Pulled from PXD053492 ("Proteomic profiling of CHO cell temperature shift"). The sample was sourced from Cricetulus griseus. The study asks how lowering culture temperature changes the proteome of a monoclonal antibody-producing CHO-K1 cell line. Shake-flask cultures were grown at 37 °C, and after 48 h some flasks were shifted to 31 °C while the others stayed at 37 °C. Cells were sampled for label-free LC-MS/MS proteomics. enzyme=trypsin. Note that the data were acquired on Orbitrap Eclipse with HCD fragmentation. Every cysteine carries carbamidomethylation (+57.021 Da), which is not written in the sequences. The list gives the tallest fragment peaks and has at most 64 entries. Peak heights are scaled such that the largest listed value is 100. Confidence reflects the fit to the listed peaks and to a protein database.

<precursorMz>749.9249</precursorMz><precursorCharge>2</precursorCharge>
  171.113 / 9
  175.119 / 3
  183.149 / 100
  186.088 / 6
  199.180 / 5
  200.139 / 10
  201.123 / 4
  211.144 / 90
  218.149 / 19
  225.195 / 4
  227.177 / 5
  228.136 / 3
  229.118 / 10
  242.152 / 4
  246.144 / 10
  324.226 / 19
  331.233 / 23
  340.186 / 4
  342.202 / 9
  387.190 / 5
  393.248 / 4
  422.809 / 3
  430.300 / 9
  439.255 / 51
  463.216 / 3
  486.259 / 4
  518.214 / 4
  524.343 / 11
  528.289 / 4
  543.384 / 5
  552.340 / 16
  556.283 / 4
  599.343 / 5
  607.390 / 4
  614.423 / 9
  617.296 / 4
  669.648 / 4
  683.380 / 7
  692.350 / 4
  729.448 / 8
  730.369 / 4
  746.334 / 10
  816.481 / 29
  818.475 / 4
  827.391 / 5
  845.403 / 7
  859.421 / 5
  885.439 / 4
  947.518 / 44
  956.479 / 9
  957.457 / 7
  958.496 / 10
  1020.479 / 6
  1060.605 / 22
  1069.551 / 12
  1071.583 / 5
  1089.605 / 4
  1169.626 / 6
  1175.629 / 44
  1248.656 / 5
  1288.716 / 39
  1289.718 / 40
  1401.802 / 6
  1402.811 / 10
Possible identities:
  PLLDLMSDALVLAK, near certain, 99%
Mods: none; Bonds covered: 12 of 13; Specificity: one end was not made by the enzyme
Marked peaks: 183.15 (a2); 199.18 (int LL-CO); 200.14 (y2-H2O); 201.12 (y2-NH3); 211.14 (b2); 218.15 (y2); 227.18 (int LL); 229.12 (int LD); 324.23 (b3); 331.23 (y3); 342.20 (int LLD); 387.19 (int SDAL); 430.30 (y4); 439.26 (b4); 524.34 (a5); 543.38 (y5); 552.34 (b5); 614.42 (y6); 683.38 (b6); 729.45 (y7); 816.48 (y8); 885.44 (b8); 947.52 (y9); 956.48 (b9); 1060.61 (y10); 1069.55 (b10); 1175.63 (y11); 1288.72 (y12); 1289.72 (y12 13C); 1401.80 (y13); 1402.81 (y13 13C)